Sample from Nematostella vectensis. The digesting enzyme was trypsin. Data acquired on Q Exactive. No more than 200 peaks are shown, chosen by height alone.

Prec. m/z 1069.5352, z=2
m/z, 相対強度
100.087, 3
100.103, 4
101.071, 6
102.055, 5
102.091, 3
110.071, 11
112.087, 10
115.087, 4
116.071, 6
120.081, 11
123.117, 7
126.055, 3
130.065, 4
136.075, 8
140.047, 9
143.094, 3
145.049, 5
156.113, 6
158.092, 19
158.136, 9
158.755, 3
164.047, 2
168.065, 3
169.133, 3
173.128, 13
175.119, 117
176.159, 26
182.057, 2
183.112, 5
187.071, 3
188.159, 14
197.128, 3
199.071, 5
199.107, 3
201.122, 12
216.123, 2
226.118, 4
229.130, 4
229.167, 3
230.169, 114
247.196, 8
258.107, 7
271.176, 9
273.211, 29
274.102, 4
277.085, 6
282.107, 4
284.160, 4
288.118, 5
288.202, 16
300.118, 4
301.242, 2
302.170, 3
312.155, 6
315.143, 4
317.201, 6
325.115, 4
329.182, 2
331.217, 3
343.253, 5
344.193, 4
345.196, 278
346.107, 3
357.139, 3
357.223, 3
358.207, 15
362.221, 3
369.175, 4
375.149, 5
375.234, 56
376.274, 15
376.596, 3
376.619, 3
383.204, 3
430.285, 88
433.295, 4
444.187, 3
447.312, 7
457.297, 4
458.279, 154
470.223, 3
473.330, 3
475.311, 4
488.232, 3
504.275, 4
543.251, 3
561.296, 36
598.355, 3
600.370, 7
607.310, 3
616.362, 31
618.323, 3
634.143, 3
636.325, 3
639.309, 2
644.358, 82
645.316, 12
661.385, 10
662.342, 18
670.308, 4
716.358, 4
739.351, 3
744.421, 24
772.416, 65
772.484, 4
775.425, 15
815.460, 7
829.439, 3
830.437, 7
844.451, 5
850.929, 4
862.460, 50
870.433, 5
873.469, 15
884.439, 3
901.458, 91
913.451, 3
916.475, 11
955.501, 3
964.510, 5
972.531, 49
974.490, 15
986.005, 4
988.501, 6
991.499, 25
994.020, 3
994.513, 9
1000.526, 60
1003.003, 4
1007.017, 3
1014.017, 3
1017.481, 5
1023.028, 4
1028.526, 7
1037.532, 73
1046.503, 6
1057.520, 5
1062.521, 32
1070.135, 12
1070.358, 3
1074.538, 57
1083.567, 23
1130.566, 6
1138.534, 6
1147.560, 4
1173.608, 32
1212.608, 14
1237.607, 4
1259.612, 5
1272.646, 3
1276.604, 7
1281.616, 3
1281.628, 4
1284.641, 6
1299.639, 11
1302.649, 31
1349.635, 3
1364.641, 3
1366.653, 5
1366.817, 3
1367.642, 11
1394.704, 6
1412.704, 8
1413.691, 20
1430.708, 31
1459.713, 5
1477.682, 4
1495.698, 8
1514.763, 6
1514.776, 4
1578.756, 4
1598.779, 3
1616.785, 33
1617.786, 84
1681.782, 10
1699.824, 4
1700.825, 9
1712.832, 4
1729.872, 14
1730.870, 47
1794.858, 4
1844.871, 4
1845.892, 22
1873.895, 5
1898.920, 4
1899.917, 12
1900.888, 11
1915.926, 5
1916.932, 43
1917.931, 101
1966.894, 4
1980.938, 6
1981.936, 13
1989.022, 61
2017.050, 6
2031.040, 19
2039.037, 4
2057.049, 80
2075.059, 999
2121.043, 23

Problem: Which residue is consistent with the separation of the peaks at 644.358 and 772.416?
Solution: They sit 128.058 apart, and that matches glutamine (Q) (residue mass 128.059).

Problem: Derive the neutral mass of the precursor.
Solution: By the relation M = (m/z − 1.00728) × 2, M is 2137.056 Da.

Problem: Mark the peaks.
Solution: 175.12 (y1 +R); 288.20 (y2 +L); 375.23 (y3 +S); 504.28 (y4 +E); 561.30 (y5 +G); 662.34 (y6 +T); 775.43 (y7 +L); 862.46 (y8 +S); 991.50 (y9 +E); 1138.53 (y10 +M[Oxidation]); 1237.61 (y11 +V); 1366.65 (y12 +E); 345.20 (b1 +[TMT6plex]-D); 458.28 (b2 +I); 644.36 (b3 +W); 772.42 (b4 +Q); 901.46 (b5 +E); 1000.53 (b6 +V); 1147.56 (b7 +M[Oxidation]); 1276.60 (b8 +E); 158.09 (y1-NH3); 271.18 (y2-NH3); 357.22 (y3-H2O); 358.21 (y3-NH3); 645.32 (y6-NH3); 844.45 (y8-H2O); 1074.54 (y10-CH4SO); 1173.61 (y11-CH4SO); 1302.65 (y12-CH4SO); 1430.71 (y13-CH4SO); 1477.68 (y13-NH3); 1729.87 (y15-CH4SO); 884.44 (b5-NH3); 1083.57 (b7-CH4SO); 1212.61 (b8-CH4SO); 1299.64 (b9-CH4SO); 1616.79 (b12-H2O); 1699.82 (b13-CH4SO); 317.20 (a1); 430.29 (a2); 616.36 (a3); 744.42 (a4); 972.53 (a6); 1037.53 (p-CH4SO²⁺); 274.10 (GES internal); 284.16 (SLT-H2O internal); 288.12 (TGE internal); 302.17 (SLT internal); 375.15 (TGES internal); 444.19 (WQE internal); 543.25 (WQEV internal); 101.07 (imm(Q)); 102.06 (imm(E)); 112.09 (imm(R-NH3)); 230.17 (tag ion)

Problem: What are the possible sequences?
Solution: [TMT6plex]-DIWQEVM[Oxidation]ESLTGESLR
Match confidence: 99%

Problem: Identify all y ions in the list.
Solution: y1, y2, y3, y4, y5, y6, y7, y8, y9, y10, y11 and y12.